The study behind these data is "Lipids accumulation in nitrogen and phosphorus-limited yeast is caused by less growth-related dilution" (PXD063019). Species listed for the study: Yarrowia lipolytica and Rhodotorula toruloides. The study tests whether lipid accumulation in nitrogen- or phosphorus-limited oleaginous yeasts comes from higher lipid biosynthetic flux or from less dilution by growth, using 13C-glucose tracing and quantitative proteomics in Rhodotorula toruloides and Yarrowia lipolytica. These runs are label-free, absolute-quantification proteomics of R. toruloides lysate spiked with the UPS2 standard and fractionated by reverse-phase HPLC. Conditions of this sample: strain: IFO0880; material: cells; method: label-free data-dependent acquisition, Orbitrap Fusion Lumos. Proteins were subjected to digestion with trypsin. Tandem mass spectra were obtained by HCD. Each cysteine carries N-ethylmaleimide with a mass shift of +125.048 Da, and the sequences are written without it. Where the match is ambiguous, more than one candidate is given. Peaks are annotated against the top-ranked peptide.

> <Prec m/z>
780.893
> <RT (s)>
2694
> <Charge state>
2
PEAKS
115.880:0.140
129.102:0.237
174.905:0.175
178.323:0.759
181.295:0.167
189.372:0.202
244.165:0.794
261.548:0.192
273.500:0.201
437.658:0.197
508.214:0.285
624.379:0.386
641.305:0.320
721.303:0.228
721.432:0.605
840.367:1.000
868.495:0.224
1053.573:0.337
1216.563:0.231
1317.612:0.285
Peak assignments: 244.165 (y2) | 624.379 (y6) | 721.432 (y7) | 868.495 (y8) | 1053.573 (y10) | 508.214 (b5) | 840.367 (b8) | 1317.612 (b13) | 129.102 (y1-H2O)
Likeliest peptide: (pyro)-QTSHAGQFPPPSVPK (confidence 0.90)
Bonds covered: 5 of 14; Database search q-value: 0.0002; Protein match: Phosphatidate cytidylyltransferase, mitochondrial (FGENESH: predicted gene_15.221, A0A0K3CN70); Organism: Rhodotorula toruloides; Precursor neutral mass: 1559.771 Da; Stretches of unproven order: Q1-A5, G6-Q7, P10-V13, P14-K15